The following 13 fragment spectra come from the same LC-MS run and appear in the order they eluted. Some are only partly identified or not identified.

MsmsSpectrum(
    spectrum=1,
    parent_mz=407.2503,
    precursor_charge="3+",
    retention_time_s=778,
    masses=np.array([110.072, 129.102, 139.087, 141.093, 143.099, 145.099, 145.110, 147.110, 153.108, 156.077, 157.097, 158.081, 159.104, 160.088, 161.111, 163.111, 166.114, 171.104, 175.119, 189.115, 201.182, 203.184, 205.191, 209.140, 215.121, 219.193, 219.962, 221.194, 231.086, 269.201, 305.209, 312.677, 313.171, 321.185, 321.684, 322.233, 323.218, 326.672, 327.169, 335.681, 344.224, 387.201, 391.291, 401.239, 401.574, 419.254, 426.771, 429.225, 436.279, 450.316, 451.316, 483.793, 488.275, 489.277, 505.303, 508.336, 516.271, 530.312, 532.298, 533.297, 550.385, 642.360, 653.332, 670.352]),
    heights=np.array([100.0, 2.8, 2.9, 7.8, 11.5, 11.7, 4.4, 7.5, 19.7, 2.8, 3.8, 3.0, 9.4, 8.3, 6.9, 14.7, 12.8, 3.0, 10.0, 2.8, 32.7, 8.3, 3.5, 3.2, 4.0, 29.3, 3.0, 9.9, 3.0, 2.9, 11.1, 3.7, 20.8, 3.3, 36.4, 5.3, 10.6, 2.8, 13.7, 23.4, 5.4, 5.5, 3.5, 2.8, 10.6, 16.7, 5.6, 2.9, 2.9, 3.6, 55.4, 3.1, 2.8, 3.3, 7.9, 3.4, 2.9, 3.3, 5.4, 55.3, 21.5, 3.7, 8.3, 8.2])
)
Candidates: no confident match

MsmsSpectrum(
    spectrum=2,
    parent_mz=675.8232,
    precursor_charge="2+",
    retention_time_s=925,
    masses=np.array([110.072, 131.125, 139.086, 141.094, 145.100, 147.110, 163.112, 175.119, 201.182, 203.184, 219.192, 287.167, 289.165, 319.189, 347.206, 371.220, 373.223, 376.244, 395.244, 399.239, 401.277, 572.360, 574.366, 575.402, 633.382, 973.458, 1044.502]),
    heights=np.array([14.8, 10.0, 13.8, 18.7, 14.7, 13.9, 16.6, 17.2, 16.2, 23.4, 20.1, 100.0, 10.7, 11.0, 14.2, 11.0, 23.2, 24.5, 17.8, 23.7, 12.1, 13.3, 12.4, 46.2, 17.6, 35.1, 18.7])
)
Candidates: unknown

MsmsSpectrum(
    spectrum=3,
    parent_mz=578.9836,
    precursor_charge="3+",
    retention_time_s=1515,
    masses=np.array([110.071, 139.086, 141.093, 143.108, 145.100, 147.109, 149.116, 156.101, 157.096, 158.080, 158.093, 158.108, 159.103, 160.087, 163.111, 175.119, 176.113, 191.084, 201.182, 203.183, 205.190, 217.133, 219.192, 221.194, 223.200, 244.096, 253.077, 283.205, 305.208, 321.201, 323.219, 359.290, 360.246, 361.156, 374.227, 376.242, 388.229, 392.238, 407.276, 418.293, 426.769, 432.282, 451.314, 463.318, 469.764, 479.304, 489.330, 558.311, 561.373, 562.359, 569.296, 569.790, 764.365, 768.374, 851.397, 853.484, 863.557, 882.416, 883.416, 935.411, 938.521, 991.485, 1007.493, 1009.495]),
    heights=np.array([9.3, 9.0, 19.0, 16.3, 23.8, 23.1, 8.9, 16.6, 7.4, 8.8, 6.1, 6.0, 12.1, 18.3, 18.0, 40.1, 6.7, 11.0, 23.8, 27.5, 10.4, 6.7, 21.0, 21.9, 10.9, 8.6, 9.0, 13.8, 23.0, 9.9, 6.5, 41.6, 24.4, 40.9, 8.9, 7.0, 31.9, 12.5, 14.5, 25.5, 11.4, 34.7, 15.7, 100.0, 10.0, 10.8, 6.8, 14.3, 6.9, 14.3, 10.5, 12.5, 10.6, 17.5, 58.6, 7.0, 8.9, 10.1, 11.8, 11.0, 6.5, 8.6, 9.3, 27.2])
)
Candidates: none found

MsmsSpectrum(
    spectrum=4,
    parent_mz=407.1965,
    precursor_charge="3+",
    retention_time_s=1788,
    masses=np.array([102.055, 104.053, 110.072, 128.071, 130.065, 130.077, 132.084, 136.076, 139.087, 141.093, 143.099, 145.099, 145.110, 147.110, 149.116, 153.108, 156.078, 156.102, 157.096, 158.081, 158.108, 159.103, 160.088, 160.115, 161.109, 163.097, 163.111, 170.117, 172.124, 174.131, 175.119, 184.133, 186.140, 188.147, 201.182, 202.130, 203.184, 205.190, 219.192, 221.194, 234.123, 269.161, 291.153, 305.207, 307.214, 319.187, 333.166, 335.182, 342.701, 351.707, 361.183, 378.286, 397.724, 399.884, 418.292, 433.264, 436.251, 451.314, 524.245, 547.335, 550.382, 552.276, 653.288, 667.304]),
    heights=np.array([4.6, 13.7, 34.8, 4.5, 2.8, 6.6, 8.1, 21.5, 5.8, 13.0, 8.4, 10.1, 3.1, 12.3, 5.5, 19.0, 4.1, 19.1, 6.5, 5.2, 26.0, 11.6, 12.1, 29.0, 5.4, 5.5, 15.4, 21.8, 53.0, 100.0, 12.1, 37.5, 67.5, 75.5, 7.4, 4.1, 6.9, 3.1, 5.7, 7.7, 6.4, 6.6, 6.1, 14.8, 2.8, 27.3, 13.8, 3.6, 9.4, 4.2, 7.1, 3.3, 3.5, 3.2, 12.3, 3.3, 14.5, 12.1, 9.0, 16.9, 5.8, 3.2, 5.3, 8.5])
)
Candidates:
1. [+304.2054]-MMEYGER	likely
Matched peaks: y1 = 175.119; y3 = 361.183; y4 = 524.245; y5 = 653.288; b1 = 436.251; E immonium = 102.055; M immonium = 104.053; Y immonium = 136.076

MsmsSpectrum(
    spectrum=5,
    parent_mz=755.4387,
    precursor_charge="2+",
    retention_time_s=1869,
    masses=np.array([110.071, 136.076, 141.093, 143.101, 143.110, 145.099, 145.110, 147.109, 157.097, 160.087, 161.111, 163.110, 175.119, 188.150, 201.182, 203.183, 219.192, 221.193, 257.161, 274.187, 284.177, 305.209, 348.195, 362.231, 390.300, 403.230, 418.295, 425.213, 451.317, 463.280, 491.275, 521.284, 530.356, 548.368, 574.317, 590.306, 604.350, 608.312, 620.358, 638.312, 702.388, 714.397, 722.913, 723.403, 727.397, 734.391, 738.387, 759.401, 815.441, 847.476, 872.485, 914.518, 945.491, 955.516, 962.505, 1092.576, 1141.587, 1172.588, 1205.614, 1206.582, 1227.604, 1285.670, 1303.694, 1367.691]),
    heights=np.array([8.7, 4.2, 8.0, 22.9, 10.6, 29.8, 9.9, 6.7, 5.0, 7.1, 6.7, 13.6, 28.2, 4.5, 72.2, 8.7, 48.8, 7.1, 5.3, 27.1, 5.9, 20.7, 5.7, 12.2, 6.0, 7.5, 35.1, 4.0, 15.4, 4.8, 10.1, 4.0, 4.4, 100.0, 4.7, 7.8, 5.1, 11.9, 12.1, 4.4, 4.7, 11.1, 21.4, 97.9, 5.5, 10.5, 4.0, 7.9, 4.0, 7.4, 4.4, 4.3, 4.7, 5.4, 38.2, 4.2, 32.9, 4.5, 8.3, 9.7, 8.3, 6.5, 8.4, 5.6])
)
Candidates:
1. [+304.2054]-ISDNLDPK[+304.2054]	likely
Matched peaks: y1 = 451.317; y2 = 548.368; y7 = 1092.576; b1 = 418.295; b3 = 620.358; b4 = 734.391; b5 = 847.476; b6 = 962.505; y2-H2O = 530.356; b6-NH3 = 945.491; a1 = 390.300; cleaved tag = 305.209

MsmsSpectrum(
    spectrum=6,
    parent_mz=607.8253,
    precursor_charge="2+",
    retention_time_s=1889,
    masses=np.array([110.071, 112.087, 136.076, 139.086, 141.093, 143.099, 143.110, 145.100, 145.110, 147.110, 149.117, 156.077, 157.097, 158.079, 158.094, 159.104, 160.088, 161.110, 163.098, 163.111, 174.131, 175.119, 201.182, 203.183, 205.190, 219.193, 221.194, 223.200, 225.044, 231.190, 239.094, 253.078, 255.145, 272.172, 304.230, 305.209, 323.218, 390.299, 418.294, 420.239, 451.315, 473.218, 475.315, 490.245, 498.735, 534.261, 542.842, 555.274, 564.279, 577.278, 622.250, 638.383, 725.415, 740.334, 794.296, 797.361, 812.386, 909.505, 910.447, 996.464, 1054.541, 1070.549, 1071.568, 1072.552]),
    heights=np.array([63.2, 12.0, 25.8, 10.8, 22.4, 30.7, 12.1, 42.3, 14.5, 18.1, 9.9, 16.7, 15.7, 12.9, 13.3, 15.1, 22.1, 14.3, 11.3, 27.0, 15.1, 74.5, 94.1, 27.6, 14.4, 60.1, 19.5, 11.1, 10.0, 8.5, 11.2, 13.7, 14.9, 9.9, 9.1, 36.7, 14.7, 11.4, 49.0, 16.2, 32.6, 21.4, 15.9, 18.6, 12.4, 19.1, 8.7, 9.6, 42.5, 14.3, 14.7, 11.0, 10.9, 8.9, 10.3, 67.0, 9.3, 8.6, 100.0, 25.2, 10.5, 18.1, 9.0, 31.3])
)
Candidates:
1. [+304.2054]-LGYSPSMR	probable
Matched peaks: y1 = 175.119; y4 = 490.245; y5 = 577.278; y6 = 740.334; y7 = 797.361; b1 = 418.294; b2 = 475.315; b3 = 638.383; b4 = 725.415; b6 = 909.505; y1-NH3 = 158.094; y4-NH3 = 473.218; a1 = 390.299; R-NH3 immonium = 112.087; Y immonium = 136.076

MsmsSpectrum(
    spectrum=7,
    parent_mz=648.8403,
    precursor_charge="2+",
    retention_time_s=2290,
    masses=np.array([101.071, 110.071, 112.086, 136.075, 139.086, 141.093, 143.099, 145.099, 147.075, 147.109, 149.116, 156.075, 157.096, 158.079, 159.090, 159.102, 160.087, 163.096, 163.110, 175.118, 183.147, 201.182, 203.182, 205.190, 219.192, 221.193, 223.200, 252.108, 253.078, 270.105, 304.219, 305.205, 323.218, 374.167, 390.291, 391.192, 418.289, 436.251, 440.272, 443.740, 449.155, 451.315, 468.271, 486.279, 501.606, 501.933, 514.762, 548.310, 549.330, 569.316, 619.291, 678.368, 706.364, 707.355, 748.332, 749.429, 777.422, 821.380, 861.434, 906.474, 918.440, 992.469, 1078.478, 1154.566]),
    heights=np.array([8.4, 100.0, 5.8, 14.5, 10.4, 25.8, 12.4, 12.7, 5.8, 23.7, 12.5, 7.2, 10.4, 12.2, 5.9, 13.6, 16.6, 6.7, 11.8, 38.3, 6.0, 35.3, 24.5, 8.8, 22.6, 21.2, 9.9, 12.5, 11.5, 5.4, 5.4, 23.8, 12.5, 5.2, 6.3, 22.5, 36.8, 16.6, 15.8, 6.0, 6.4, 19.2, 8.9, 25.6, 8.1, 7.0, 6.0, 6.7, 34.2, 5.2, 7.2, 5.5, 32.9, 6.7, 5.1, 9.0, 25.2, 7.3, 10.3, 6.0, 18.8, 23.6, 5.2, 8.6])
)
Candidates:
1. [+304.2054]-MLELDSER	possible
Matched peaks: y1 = 175.118; y3 = 391.192; y5 = 619.291; y6 = 748.332; y7 = 861.434; b1 = 436.251; b2 = 549.330; b3 = 678.368; b5 = 906.474; y3-NH3 = 374.167; R-NH3 immonium = 112.086

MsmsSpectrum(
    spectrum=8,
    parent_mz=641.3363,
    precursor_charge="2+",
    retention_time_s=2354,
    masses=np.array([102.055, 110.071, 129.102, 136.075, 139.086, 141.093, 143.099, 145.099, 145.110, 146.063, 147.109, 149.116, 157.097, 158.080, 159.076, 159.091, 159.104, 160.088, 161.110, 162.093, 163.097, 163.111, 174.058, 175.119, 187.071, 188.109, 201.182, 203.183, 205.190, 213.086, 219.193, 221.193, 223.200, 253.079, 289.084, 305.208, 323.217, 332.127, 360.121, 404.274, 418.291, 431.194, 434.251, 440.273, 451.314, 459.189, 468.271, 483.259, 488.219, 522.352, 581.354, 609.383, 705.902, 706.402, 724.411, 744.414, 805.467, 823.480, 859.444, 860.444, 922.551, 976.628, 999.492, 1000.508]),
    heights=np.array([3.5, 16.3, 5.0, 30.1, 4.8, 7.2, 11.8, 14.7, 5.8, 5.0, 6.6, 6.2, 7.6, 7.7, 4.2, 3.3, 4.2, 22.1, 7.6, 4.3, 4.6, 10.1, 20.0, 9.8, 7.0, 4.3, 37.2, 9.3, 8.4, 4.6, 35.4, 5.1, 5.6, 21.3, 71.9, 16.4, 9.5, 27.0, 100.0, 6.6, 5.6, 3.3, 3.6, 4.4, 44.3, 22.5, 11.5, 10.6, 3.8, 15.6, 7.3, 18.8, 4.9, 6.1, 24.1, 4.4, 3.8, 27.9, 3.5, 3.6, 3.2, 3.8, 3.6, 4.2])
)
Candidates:
1. [+42.0106]-MDAVVDSAK[+304.2054]	confident
Matched peaks: y1 = 451.314; y2 = 522.352; y3 = 609.383; y4 = 724.411; y5 = 823.480; y6 = 922.551; b1 = 174.058; b2 = 289.084; b3 = 360.121; b4 = 459.189; y4-H2O = 706.402; y5-H2O = 805.467; a1 = 146.063; a3 = 332.127; a4 = 431.194; SA internal = 159.076; DA internal = 187.071

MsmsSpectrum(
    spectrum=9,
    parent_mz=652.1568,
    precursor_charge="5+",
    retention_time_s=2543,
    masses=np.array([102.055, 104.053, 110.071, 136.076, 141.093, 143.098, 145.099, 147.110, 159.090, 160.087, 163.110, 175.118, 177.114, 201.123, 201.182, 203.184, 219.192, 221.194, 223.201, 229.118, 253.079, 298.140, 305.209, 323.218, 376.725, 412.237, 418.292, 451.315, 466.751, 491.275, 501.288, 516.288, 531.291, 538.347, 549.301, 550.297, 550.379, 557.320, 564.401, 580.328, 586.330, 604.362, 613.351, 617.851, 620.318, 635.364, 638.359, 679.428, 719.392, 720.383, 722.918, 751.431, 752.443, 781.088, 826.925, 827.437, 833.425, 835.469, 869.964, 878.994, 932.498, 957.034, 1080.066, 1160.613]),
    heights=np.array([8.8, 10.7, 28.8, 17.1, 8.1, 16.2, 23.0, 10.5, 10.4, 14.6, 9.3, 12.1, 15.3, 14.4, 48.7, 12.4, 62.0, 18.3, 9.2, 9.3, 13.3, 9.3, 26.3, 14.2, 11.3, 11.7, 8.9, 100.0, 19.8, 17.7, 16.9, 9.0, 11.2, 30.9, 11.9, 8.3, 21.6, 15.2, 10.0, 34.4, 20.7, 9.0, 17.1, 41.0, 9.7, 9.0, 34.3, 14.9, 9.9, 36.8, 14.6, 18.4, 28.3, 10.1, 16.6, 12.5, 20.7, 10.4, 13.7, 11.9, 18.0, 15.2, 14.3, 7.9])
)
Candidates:
1. [+304.2054]-GHTDSK[+304.2054]PLGPASVGMDISFVNSK[+304.2054]	probable
Matched peaks: y1 = 451.315; y2 = 538.347; b6++ = 617.851; b6+++ = 412.237; b8++ = 722.918; b9++ = 751.431; b9+++ = 501.288; b11++ = 835.469; b11+++ = 557.320; b12++ = 878.994; b12+++ = 586.330; b14++ = 957.034; b14+++ = 638.359; b16++ = 1080.066; b16+++ = 720.383; y3-NH3 = 635.364; M immonium = 104.053; H immonium = 110.071; cleaved tag = 305.209
Likely co-fragmented peptide: [+304.2054]-EGEVNVVELEVK[+304.2054], charge 3, m/z 651.38; its peaks: b2 = 491.275; b3 = 620.318; y3 = 679.428; b5 = 833.425; b6 = 932.498

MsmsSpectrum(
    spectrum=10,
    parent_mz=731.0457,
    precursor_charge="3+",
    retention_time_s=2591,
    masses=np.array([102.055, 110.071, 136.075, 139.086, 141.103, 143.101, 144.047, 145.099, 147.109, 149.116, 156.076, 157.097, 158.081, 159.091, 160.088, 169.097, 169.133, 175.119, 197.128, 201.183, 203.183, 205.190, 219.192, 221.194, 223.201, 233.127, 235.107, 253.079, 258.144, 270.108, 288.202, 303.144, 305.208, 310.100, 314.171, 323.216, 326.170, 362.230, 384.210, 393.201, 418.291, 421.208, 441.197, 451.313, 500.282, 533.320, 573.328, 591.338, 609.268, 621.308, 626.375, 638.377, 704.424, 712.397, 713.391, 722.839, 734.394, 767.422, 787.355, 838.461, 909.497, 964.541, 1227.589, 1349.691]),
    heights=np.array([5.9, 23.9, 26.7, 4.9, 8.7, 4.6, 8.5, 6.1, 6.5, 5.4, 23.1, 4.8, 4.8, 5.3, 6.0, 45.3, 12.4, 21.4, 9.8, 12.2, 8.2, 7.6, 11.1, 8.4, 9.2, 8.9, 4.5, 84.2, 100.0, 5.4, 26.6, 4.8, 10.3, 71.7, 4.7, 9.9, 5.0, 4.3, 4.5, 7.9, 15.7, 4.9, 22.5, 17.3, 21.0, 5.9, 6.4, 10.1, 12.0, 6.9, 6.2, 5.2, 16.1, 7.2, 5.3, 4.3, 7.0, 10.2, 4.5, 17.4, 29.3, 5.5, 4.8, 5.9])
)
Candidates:
1. [+304.2054]-GQTLPYPGDETLDPDLR	likely
Matched peaks: y1 = 175.119; y2 = 288.202; y4 = 500.282; y11 = 1227.589; b1 = 362.230; b3 = 591.338; b4 = 704.424; b6 = 964.541; b3-H2O = 573.328; E immonium = 102.055; Y immonium = 136.075

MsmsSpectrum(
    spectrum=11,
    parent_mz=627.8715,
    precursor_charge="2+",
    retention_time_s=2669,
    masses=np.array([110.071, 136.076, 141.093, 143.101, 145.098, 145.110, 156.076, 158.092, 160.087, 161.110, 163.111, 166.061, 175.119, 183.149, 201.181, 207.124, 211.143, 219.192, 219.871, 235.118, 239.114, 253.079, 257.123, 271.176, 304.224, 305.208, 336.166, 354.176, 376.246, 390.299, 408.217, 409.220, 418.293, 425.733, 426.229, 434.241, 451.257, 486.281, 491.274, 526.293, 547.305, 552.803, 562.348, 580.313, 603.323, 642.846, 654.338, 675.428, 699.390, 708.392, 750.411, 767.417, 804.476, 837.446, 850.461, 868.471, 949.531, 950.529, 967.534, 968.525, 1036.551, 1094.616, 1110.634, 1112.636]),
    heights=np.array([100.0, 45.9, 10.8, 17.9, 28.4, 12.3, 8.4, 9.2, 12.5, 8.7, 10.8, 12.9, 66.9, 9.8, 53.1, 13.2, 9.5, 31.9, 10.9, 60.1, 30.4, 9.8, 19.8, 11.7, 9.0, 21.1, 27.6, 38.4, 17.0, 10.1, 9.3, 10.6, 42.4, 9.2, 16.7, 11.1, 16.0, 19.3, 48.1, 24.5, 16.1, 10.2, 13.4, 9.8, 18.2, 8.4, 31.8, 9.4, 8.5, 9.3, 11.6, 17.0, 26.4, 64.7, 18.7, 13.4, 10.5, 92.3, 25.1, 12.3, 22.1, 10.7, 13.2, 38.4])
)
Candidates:
1. [+304.2054]-LSGLEYIR	probable
Matched peaks: y1 = 175.119; y4 = 580.313; y6 = 750.411; y7 = 837.446; b1 = 418.293; b3 = 562.348; b4 = 675.428; b5 = 804.476; b6 = 967.534; y1-NH3 = 158.092; y2-NH3 = 271.176; y3-NH3 = 434.241; b6-H2O = 949.531; a1 = 390.299; Y immonium = 136.076

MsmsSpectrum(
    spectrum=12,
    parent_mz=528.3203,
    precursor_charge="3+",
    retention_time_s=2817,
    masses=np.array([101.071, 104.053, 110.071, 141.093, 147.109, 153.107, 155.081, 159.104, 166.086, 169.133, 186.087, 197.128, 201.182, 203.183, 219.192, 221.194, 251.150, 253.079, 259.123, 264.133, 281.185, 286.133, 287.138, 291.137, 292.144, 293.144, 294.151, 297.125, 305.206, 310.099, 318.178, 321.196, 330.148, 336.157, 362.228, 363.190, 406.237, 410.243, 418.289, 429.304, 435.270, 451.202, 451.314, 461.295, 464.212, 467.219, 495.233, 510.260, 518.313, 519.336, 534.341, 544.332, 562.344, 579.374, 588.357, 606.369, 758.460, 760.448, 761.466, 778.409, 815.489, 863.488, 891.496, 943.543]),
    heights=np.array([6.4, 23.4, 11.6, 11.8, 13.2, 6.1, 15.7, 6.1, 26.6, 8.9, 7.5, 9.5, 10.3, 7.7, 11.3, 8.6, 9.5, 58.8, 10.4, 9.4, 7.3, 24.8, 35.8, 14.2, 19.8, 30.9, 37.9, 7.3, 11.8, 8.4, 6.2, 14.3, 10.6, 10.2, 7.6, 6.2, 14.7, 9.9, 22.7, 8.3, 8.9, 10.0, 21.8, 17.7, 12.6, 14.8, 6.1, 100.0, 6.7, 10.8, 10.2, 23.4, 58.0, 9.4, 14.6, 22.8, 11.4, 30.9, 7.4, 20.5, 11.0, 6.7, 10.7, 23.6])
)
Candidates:
1. [+304.2054]-GVTPTRDTK[+304.2054]	possible
Matched peaks: y1 = 451.314; b1 = 362.228; b2 = 461.295; b3 = 562.344; b5 = 760.448; b3-H2O = 544.332; a3 = 534.341

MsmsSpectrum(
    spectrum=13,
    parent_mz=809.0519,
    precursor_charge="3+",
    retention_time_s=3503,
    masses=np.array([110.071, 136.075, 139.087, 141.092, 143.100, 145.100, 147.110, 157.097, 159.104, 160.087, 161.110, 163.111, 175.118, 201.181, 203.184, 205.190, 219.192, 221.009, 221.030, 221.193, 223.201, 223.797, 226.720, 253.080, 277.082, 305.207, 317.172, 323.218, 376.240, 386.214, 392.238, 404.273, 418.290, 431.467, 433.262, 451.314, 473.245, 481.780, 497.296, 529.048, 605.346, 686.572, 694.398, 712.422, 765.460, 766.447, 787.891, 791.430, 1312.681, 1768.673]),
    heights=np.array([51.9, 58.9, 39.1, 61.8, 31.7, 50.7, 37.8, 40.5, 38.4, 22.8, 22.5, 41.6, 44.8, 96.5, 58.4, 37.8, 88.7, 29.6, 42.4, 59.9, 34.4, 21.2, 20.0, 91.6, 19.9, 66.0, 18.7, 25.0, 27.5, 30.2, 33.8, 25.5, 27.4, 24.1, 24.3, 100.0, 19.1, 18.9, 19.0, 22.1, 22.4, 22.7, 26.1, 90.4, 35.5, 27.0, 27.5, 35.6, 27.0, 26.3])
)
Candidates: unidentified

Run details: The sample was obtained from Penaeus vannamei. Sample details: material: hepatopancreas; treatment: white spot syndrome virus infection; time: 12 h post infection. Enzymatic digestion was performed using trypsin. The spectra were recorded on Q Exactive HF.